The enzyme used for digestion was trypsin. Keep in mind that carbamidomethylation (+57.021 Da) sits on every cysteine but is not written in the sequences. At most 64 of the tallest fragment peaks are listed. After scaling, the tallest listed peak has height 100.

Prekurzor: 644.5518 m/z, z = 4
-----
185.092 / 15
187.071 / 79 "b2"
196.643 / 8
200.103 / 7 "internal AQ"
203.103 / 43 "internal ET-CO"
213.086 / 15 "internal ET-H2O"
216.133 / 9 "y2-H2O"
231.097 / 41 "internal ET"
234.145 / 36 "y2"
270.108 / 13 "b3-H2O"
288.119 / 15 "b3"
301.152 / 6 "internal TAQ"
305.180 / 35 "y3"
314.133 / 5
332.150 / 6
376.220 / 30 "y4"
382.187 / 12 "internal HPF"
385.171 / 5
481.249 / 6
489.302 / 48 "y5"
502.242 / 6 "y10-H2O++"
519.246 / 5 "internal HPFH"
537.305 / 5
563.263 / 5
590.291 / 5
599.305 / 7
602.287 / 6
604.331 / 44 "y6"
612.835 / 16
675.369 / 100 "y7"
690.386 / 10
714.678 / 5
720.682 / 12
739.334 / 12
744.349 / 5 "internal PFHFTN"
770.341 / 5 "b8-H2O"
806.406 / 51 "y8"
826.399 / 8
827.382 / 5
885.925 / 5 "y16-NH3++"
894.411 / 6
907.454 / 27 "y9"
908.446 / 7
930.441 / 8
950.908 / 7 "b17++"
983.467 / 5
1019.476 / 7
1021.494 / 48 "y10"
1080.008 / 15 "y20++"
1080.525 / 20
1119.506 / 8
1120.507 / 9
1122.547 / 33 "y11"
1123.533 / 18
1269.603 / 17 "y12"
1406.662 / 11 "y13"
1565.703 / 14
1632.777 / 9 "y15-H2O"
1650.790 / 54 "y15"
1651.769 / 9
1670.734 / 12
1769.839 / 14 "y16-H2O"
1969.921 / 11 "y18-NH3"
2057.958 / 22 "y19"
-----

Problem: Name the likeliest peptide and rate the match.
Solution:
1. GETETAQAHPFHFTNTMADLAASK [0.99]